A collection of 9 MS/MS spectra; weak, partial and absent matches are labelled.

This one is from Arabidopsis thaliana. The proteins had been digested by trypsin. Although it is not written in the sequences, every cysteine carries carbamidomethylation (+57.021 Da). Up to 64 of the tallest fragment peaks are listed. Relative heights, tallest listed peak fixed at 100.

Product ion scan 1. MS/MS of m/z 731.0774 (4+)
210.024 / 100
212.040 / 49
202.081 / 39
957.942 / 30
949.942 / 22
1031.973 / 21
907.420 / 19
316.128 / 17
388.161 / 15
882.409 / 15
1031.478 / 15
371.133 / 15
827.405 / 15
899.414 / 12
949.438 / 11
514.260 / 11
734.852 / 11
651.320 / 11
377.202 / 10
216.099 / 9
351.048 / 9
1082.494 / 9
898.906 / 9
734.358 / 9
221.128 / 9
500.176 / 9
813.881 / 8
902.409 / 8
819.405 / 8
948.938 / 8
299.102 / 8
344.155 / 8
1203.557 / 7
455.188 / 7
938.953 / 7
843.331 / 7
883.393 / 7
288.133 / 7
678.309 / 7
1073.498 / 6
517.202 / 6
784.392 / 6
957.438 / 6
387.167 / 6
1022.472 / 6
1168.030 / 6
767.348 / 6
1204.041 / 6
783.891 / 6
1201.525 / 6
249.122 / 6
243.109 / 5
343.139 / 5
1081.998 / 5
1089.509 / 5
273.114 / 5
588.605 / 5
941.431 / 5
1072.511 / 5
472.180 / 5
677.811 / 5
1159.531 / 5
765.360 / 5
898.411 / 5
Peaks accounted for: y3 +TEK at 377.202, y4 +H at 514.260, y5 +H at 651.320, y6 +N at 765.360, y7 +H at 902.409, y9 +GL at 1072.511, y11²⁺ +H[+15.9949]E at 677.811, y12²⁺ +L at 734.358, y13²⁺ +V at 783.891, y14²⁺ +S at 827.405, y15²⁺ +C at 907.420, y16²⁺ +T at 957.942, y17²⁺ +F at 1031.478, y18²⁺ +T at 1081.998, b2 +SN at 202.081, b3 +W at 388.161, b4 +E at 517.202, y4-NH3²⁺ at 249.122, y15-H2O²⁺ at 898.411, y15-NH3²⁺ at 898.906, y16-H2O²⁺ at 948.938, y16-NH3²⁺ at 949.438, y17-H2O²⁺ at 1022.472, y18-NH3²⁺ at 1073.498, b3-NH3 at 371.133, b4-NH3 at 500.176, b8-NH3 at 843.331, internal NT at 216.099, internal AGN at 243.109, internal WE-CO at 288.133, internal WE at 316.128, internal AGNT at 344.155, internal WEA at 387.167, y11²⁺+i at 678.309, y13²⁺+i at 784.392, y15-NH3²⁺+i at 899.414, y16-NH3²⁺+i at 949.942, y17²⁺+i at 1031.973, y18²⁺+i at 1082.494
Peptide: SNWEAGNTFTCSVLH[+15.9949]EGLHNHHTEK [favoured]
Observed mass: 2920.280 Da

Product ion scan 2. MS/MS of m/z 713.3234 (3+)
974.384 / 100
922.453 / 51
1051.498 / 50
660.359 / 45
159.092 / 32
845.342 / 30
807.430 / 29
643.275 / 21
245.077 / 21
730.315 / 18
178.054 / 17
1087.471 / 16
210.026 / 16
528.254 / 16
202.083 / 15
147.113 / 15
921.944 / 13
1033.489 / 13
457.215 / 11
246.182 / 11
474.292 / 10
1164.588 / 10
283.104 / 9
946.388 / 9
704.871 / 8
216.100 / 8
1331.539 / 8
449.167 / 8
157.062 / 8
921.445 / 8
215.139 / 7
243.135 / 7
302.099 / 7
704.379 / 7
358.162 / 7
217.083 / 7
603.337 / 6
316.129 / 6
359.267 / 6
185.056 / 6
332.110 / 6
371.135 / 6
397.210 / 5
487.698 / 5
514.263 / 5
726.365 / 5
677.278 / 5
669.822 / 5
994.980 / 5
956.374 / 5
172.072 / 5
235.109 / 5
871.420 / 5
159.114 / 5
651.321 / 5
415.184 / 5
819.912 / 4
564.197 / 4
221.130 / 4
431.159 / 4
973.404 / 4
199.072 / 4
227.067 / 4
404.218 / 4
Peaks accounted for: y1 +K at 147.113, y2 +V at 246.182, y3 +I at 359.267, y4 +D at 474.292, y5 +E at 603.337, y6 +G at 660.359, y7 +F at 807.430, y7²⁺ at 404.218, y8 +D at 922.453, y9 +E at 1051.498, y10 +I at 1164.588, b4 at 457.215, b5 +A at 528.254, b7 +N[+0.9840]S at 730.315, b8 +D at 845.342, b9 +E at 974.384, b9²⁺ at 487.698, b10 +I at 1087.471, b12 +ED at 1331.539, y9-H2O at 1033.489, b9-H2O at 956.374, a9 at 946.388, internal GN at 172.072, internal EI-CO at 215.139, internal DE-CO at 217.083, internal DE-H2O at 227.067, internal EI at 243.135, internal DE at 245.077, internal GED at 302.099, internal SDE at 332.110, internal DEI at 358.162, internal GEDI at 415.184, internal EDFG at 449.167
Peptide: REGNAN[+0.9840]SDEIEDFGEDIVK [secure]
Intensity explained: 68%; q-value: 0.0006; Observed mass: 2136.948 Da; Stretches of unproven order: R1-N4, N6-S7

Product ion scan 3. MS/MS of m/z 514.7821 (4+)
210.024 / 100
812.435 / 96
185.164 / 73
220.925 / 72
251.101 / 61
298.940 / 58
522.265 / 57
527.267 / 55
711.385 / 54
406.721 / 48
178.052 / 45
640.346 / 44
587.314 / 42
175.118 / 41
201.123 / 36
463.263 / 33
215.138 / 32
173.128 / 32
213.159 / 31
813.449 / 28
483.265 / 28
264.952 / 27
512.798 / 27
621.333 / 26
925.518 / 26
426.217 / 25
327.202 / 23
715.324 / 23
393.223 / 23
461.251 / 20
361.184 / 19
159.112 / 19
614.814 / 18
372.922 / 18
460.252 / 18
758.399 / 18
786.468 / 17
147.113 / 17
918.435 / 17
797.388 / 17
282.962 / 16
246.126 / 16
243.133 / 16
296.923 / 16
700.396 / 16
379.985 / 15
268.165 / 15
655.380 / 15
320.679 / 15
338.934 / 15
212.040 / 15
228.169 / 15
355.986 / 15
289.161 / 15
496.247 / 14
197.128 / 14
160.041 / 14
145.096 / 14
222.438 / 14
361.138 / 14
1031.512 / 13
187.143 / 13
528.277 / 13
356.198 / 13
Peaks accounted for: y1 +R at 175.118, y2 +N at 289.161, y3 +H at 426.217, y4 +T at 527.267, y5 +L at 640.346, y5²⁺ at 320.679, y6 +A at 711.385, y6²⁺ at 356.198, y7 +T at 812.435, y7²⁺ at 406.721, y8 +I at 925.518, y8²⁺ at 463.263, y9²⁺ +V at 512.798, b2 +VK at 228.169, b8 at 758.399, b9 +C at 918.435, b10 +L at 1031.512
Peptide: VKAVTSGDCLVITALTHNR selected as M+1 [secure]
Intensity explained: 31%; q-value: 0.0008; Observed mass: 2055.099 Da (M+1 peak); Stretches of unproven order: V1-K2, A3-D8

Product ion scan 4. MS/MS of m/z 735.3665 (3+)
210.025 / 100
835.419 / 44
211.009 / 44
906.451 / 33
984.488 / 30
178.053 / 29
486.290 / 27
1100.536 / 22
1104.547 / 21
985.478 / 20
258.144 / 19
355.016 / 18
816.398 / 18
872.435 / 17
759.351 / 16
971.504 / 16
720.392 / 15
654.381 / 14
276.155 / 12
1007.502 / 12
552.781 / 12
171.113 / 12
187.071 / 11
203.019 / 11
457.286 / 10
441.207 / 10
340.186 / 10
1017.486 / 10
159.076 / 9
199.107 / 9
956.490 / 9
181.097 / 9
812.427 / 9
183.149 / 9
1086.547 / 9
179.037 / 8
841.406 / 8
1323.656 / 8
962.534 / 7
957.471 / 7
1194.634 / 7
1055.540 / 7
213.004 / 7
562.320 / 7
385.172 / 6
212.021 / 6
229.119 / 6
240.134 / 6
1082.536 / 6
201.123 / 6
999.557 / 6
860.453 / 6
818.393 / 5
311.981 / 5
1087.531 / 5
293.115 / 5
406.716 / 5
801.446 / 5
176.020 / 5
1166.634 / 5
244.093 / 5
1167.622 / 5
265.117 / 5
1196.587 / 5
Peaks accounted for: y5 at 562.320, y7 +GT at 720.392, y8 +N[+0.9840] at 835.419, y9 +A at 906.451, y10 +T at 1007.502, y11 +P at 1104.547, y11²⁺ at 552.781, b2 +GE at 187.071, b7 at 759.351, b8 +I at 872.435, b9 +V at 971.504, b10 +E at 1100.536, y2-NH3 at 258.144, y8-NH3 at 818.393, y11-H2O at 1086.547, y11-NH3 at 1087.531, b10-H2O at 1082.536, a2 at 159.076, internal AN[+0.9840]G at 244.093, internal PTAN[+0.9840] at 385.172
Peptide: GEEDTKVIVEPTAN[+0.9840]GTSSLQK [secure]
Intensity explained: 34%; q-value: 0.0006; Observed mass: 2203.078 Da; Stretches of unproven order: G1-E2, E3-V7, G15-T16, S17-K21

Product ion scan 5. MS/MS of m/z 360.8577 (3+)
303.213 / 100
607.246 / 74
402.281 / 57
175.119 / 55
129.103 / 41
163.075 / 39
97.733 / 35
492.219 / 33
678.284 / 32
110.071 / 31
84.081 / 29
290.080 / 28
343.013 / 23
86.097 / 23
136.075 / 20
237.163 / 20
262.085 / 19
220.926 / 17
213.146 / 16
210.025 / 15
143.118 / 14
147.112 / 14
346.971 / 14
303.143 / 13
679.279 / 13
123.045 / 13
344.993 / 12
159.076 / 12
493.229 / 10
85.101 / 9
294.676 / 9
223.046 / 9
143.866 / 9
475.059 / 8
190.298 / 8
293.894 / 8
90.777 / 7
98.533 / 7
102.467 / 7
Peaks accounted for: y1 +R at 175.119, y2 +K at 303.213, y3 +V at 402.281, y4²⁺ +A at 237.163, y5²⁺ +D at 294.676, b4 at 492.219, b5 +D at 607.246, b6 +A at 678.284, b2-NH3 at 303.143, immonium K-NH3 at 84.081, immonium Y at 136.075
Peptide: YRGDDAVKR selected as M+1 [secure]
Intensity explained: 49%; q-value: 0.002; Observed mass: 1079.551 Da (M+1 peak); Stretches of unproven order: Y1-D4

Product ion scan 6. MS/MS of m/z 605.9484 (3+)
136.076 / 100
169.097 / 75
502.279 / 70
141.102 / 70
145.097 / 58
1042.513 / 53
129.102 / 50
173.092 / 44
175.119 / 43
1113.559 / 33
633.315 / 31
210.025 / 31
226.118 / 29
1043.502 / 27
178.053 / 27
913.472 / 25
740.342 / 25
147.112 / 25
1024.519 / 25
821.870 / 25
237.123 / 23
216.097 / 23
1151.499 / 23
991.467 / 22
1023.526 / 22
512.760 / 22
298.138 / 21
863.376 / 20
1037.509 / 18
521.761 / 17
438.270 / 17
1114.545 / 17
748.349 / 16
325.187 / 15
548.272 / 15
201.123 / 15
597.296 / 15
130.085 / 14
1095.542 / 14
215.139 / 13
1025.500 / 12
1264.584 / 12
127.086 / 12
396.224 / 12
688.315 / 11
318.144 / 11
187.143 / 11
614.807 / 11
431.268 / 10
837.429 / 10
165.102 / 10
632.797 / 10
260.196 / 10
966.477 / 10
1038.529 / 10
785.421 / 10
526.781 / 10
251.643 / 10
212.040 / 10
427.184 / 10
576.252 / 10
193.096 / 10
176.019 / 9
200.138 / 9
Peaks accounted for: y1 +R at 175.119, y4 +PMV at 502.279, y4²⁺ at 251.643, y5 +M at 633.315, y6 +D at 748.349, y7 +D at 863.376, y8 +K at 991.467, y9 +C at 1151.499, y9²⁺ at 576.252, y10 +L at 1264.584, y10²⁺ at 632.797, y12²⁺ +SQ at 740.342, y13²⁺ +Y at 821.870, b2 +AT at 173.092, y11-NH3²⁺ at 688.315, b3-H2O at 318.144, a2 at 145.097, immonium Y at 136.076
Peptide: ATYSQLCKDDMPMVR selected as M+1 [secure]
Intensity explained: 37%; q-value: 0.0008; Organism: Arabidopsis thaliana; Observed mass: 1814.823 Da (M+1 peak); Stretches of unproven order: A1-T2, S4-Q5, P12-V14

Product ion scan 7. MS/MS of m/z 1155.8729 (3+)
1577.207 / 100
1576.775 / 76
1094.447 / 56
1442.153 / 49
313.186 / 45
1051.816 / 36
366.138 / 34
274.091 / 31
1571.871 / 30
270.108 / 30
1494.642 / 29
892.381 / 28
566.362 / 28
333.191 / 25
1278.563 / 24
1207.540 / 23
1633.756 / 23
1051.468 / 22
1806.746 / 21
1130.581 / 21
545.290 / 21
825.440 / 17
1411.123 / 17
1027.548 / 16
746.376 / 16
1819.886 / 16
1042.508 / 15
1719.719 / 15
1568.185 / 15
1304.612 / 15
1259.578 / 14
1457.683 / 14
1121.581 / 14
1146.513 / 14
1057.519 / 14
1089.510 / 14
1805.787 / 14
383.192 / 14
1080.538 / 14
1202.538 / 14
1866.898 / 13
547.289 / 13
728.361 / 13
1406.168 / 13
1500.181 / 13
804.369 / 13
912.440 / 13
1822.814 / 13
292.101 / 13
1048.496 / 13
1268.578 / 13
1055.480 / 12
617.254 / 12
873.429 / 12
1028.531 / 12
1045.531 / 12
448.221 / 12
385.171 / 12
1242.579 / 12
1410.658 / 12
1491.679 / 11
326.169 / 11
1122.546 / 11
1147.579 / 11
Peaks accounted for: y2 +WK at 333.191, y3 +D at 448.221, y7 at 892.381, y9 +SD at 1094.447, y10 +I at 1207.540, y11 +A at 1278.563, y13 +SE at 1494.642, y16 +TVQ at 1822.814, y22²⁺ at 1268.578, y25²⁺ +PSY at 1442.153, b3 +AQL at 313.186, b10 at 1042.508, y16-NH3 at 1805.787, y22-H2O²⁺ at 1259.578, y28-NH3²⁺ at 1568.185, b28-H2O²⁺ at 1500.181, internal PGD at 270.108, internal LPGD at 383.192, internal PGDPSY at 617.254
Peptide: AQLPGDPSYIDEVEKTVQSEAISDSNNEDWK selected as M+1 [probable]
Intensity explained: 33%; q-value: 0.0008; Observed mass: 3464.597 Da (M+1 peak); Stretches of unproven order: A1-L3, P4-D6, P7-Y9, D11-K15, T16-Q18, S19-E20, S23-D24, S25-E28, W30-K31

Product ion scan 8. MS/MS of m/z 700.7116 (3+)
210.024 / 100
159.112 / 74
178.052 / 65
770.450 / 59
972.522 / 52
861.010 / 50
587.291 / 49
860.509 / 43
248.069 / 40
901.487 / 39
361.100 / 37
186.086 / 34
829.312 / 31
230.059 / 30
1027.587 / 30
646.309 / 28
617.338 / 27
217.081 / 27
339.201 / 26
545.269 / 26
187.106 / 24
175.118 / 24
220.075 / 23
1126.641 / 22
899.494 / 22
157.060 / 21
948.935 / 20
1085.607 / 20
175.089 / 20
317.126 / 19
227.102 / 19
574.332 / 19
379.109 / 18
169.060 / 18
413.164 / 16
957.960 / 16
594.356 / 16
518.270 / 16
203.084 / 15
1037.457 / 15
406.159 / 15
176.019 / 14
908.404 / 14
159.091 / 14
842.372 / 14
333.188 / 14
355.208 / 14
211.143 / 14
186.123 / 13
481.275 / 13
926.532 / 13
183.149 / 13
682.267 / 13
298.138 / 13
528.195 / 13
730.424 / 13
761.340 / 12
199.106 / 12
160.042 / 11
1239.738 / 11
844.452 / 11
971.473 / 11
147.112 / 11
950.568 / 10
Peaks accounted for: y1 +R at 175.118, y5 at 574.332, y7 +PV at 770.450, y8 +E at 899.494, y9 +K at 1027.587, y11 +LV at 1239.738, y16²⁺ at 860.509, b2 +CS at 248.069, b3 +M at 379.109, b2-H2O at 230.059, b3-H2O at 361.100, a2 at 220.075, internal PLQ at 339.201, internal PLQAA at 481.275, internal PLQAAL at 594.356, y16²⁺+i at 861.010
Peptide: CSMPLQAALVKEPVVSVNR selected as M+2 [secure]
Intensity explained: 30%; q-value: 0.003; Observed mass: 2099.113 Da (M+2 peak); Stretches of unproven order: C1-S2, P4-A8, L9-V10, P13-V14, V15-N18

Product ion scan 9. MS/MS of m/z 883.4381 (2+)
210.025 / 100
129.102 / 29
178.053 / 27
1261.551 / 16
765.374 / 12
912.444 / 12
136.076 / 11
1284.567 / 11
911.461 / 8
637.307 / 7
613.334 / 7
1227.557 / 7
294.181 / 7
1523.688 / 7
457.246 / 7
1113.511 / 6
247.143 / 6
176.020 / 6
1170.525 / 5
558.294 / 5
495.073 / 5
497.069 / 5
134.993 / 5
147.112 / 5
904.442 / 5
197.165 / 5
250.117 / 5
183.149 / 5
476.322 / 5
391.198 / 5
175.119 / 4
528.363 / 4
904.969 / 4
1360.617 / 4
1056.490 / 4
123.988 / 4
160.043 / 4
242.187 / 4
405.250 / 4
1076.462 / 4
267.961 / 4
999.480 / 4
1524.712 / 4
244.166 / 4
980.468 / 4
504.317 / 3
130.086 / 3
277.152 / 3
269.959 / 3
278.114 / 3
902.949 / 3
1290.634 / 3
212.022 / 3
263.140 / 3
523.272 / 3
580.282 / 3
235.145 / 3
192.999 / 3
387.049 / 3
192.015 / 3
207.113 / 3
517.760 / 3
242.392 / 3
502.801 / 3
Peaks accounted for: y1 +K at 147.112, y2 +F at 294.181, y3 +Y at 457.246, y4 +T at 558.294, y9 at 1076.462, y11 +GQ at 1261.551, y12 +V at 1360.617, y13 +Y at 1523.688, b2 +KI at 242.187, b3 +Y at 405.250, b4 +V at 504.317, y1-H2O at 129.102, y1-NH3 at 130.086, y2-NH3 at 277.152, b12-H2O at 1290.634, a4 at 476.322, immonium Y at 136.076
Peptide: KIYVGQGDSCVTYFK selected as M+1 [secure]
Intensity explained: 26%; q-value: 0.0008; Observed mass: 1764.862 Da (M+1 peak); Stretches of unproven order: K1-I2, G5-Q6, G7-V11